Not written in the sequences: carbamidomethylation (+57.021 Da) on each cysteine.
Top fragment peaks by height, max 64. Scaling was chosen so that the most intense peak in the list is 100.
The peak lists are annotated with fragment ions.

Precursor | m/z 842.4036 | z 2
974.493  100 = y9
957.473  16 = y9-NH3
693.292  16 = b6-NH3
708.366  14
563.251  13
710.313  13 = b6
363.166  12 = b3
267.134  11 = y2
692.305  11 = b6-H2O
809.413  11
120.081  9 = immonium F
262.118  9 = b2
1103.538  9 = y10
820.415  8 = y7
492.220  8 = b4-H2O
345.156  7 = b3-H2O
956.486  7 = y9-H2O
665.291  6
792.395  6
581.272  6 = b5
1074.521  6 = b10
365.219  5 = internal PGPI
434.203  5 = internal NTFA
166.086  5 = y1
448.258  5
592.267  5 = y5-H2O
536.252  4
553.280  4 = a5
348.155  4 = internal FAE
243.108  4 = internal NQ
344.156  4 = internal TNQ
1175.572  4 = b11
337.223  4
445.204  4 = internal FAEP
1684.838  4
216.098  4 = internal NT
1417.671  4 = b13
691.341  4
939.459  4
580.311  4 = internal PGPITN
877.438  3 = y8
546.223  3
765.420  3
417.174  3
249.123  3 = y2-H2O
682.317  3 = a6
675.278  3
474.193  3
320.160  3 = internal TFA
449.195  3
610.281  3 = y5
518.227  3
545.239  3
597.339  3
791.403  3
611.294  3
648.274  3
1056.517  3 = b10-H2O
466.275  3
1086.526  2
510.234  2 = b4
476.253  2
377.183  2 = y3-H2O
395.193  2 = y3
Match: FNTFAEPGPITNQTF
P(correct): 0.99
Close rivals: nothing close
Modified residues: none
Formula: C78H110N18O24
Monoisotopic mass: 1682.7940 Da
Mass error: -0.8 ppm
Share of listed intensity explained: 74%
Protein: Ubiquitin carboxyl-terminal hydrolase 20 (USP20, Q9Y2K6)
Protein's organism: Homo sapiens
Residues whose order the peaks leave open: F1-N2, P9-I10

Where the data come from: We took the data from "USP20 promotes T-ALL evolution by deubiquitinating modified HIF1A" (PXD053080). Sampled organism(s): Homo sapiens. Experimental condition: material: cell lysate immunoprecipitate; genotype: USP20-Flag overexpression; treatment: anti-Flag (USP20-Flag) pull-down. Digestion of the proteins employed trypsin. The instrument was Orbitrap Exploris 480. The software merged each recognised isotope cluster into one peak at charge 1.